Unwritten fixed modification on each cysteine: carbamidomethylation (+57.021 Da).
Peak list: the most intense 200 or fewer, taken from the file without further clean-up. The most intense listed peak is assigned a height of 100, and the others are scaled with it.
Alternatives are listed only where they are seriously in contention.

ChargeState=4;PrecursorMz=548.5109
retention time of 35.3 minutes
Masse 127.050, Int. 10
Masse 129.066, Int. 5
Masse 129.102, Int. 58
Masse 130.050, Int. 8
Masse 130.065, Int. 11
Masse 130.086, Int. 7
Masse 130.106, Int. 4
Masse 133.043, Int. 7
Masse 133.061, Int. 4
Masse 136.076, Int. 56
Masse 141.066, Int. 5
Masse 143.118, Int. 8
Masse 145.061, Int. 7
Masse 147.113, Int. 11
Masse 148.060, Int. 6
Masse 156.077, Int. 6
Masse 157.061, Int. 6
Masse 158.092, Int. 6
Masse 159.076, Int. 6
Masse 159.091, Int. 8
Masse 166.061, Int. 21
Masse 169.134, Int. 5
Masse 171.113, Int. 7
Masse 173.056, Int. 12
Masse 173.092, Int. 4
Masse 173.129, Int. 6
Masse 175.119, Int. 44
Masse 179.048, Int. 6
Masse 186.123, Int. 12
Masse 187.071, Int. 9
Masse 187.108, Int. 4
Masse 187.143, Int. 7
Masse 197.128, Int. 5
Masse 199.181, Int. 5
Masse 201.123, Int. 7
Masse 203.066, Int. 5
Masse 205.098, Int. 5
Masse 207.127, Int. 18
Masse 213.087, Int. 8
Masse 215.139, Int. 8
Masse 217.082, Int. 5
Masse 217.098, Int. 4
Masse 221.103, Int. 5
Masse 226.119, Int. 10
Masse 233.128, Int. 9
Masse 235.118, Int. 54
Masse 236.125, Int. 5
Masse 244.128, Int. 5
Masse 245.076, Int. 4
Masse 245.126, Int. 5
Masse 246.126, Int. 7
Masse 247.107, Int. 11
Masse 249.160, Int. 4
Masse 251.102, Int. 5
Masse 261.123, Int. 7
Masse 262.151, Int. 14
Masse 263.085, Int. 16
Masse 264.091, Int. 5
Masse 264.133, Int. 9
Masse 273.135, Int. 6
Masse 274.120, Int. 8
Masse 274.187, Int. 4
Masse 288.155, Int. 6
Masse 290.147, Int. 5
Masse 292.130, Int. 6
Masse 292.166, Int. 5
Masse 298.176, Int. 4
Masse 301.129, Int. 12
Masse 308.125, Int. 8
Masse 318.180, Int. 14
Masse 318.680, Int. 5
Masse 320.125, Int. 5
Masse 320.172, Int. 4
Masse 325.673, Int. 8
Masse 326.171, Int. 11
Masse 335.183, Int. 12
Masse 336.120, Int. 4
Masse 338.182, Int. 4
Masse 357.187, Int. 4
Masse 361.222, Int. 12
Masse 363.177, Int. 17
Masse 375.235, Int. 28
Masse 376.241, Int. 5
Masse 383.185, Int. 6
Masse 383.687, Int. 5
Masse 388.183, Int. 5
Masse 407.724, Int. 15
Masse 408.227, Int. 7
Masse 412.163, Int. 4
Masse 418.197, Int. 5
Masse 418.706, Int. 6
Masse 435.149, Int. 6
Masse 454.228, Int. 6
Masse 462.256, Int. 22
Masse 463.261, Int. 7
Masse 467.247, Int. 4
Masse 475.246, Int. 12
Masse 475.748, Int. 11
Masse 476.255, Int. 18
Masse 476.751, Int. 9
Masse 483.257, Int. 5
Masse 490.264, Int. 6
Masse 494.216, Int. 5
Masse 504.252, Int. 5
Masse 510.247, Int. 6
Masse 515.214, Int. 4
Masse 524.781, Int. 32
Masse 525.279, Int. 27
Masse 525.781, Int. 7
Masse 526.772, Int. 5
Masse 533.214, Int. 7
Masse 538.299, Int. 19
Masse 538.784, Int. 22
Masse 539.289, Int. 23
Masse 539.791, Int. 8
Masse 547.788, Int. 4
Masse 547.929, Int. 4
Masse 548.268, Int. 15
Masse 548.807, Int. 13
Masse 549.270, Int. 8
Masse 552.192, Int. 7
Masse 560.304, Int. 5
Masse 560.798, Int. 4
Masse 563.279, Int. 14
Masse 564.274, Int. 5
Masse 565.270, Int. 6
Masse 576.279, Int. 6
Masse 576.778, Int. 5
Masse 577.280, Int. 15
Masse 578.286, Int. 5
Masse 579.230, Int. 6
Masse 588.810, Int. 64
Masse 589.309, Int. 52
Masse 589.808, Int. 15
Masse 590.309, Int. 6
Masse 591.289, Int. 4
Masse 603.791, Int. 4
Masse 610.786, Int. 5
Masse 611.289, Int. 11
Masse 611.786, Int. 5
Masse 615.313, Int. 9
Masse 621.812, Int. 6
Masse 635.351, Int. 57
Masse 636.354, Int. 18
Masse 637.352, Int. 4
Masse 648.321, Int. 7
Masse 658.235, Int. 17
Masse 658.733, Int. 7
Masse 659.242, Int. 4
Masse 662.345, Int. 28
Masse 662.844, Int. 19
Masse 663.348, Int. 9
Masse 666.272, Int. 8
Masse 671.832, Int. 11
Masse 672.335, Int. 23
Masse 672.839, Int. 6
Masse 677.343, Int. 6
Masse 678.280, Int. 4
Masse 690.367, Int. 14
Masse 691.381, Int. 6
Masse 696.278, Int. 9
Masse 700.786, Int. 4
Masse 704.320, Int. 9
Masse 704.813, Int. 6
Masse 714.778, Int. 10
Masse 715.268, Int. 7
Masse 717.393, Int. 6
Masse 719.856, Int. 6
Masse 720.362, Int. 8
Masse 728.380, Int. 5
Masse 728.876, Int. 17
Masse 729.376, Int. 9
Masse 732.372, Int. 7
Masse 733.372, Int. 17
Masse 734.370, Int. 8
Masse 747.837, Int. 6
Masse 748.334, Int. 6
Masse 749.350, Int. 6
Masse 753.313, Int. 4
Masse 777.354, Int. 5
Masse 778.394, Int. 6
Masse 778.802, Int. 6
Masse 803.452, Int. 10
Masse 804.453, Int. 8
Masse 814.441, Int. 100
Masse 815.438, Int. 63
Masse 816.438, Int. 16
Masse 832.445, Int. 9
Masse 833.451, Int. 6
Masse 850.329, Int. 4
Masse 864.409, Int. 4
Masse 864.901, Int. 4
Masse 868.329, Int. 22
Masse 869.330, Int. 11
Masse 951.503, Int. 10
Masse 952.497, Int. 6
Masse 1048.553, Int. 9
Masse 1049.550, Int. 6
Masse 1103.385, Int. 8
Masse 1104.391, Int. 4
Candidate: GDYKDSSDFGAPHPQVQ[Deamidated]SVR - 95%
Chemical formula: C94H139N27O34 | Precursor error: +7.6 ppm | Explained intensity: 36% | Source protein: Beta-crystallin B2 (CRYBB2, P43320) | Residues: 169-188 | Residues the ladder does not order: G1-D2, D5-S6, Q15-V16
Annotated peaks:
immonium Y 136.076
a2 145.061
y1-NH3 158.092
b2 173.056
y1 175.119
int GAP 226.119
y2 274.187
a3 308.125
int DFG 320.125
b3 336.120
y3 361.222
int HPQ 363.177
y7++ 407.724
y7++ isotope 408.227
int PQVQ[Deamidated] 454.228
y8-H2O++ 467.247
y8++ 476.255
y4 490.264
y9++ 524.781
y9++ isotope 525.279
y9++ 2nd isotope 525.781
y10++ 560.304
y11++ 588.810
y11++ isotope 589.309
y11++ 2nd isotope 589.808
y11++ 3rd isotope 590.309
y12++ 662.345
y12++ isotope 662.844
y12++ 2nd isotope 663.348
b6 666.272
y6 717.393
y13++ 719.856
y13++ isotope 720.362
b7 753.313
y7 814.441
y7 isotope 815.438
y7 2nd isotope 816.438
b8-H2O 850.329
y16++ 864.409
b8 868.329
b8 isotope 869.330
y8 951.503
y9 1048.553
y9 isotope 1049.550

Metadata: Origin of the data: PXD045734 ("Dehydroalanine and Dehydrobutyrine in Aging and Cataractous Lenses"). The specimen is from Homo sapiens. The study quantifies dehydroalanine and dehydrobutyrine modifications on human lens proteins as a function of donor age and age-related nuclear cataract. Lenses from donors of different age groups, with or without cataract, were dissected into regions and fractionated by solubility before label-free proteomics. Experimental condition: material: lens fiber cells; extract: urea-insoluble fraction; lens region: inner nucleus. Digestion was done with trypsin. Note that the data were acquired on Q Exactive with HCD fragmentation.